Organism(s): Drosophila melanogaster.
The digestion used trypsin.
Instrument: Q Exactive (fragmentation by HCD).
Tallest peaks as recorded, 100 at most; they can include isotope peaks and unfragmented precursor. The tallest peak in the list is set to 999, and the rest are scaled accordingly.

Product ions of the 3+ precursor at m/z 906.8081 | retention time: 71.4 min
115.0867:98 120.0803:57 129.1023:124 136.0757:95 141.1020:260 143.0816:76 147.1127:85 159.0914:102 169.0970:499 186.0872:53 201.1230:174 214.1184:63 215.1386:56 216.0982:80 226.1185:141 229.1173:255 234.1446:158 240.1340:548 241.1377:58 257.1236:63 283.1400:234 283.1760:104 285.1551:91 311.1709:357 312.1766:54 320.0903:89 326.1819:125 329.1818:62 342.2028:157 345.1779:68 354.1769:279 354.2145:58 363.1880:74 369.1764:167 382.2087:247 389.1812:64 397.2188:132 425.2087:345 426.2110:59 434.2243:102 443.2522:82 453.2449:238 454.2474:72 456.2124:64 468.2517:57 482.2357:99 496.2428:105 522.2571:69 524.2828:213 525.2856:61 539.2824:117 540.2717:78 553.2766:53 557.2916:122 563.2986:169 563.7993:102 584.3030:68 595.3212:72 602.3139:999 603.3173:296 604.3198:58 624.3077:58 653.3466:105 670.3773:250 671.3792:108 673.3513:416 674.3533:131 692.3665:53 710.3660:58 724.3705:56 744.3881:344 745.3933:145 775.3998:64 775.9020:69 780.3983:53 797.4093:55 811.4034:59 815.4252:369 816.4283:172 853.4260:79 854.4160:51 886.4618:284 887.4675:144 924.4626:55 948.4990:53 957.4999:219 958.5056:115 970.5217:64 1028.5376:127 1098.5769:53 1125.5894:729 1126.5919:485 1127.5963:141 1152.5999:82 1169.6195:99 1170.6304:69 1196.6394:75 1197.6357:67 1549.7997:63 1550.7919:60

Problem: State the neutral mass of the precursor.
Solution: First m/z − 1.00728, then × 3: 2717.402 Da.

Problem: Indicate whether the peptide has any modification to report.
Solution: No, nothing to report.

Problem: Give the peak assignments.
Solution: 115.0867 (int AA-CO), 129.1023 (y_1-H2O), 141.1020 (int AP-CO), 143.0816 (int AA), 147.1127 (y_1), 169.0970 (int AP), 186.0872 (int AGG), 201.1230 (a_2), 214.1184 (int GVG), 215.1386 (int IT), 216.0982 (int TN), 226.1185 (int PAG), 229.1173 (b_2), 234.1446 (y_2), 240.1340 (int AAP), 241.1377 (int AAP M+1), 257.1236 (int AGGA), 283.1400 (int PAGG), 285.1551 (int NIG), 311.1709 (int AAPA), 312.1766 (int AAPA M+1), 329.1818 (int ITN), 342.2028 (b_3), 345.1779 (y_3-H2O), 354.1769 (int PAGGA), 363.1880 (y_3), 369.1764 (int PAAE), 382.2087 (int PAAAA), 434.2243 (y_4), 443.2522 (b_4), 453.2449 (int PAAAAA), 454.2474 (int PAAAAA M+1), 456.2124 (int PAAES), 539.2824 (b_5-H2O), 540.2717 (b_5-NH3), 557.2916 (b_5), 563.2986 (y_13 2+), 563.7993 (y_13 2+ M+1), 584.3030 (y_6-H2O), 602.3139 (y_6), 603.3173 (y_6 M+1), 604.3198 (y_6 M+2), 653.3466 (b_6-NH3), 670.3773 (b_6), 671.3792 (b_6 M+1), 673.3513 (y_7), 674.3533 (y_7 M+1), 710.3660 (b_7-NH3), 744.3881 (y_8), 745.3933 (y_8 M+1), 775.3998 (y_19 2+), 775.9020 (y_19 2+ M+1), 797.4093 (b_8-NH3), 815.4252 (y_9), 816.4283 (y_9 M+1), 886.4618 (y_10), 887.4675 (y_10 M+1), 957.4999 (y_11), 958.5056 (y_11 M+1), 970.5217 (b_10), 1028.5376 (y_12), 1098.5769 (b_12), 1125.5894 (y_13), 1126.5919 (y_13 M+1), 1127.5963 (y_13 M+2), 1152.5999 (b_13-NH3), 1169.6195 (b_13), 1170.6304 (b_13 M+1), 1549.7997 (y_19), 1550.7919 (y_19 M+1)

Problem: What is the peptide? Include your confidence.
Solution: DLITNIGSGVGAAPAGGAAPAAAAAAPAAESK (99%)

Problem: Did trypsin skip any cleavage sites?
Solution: Missed sites: 0.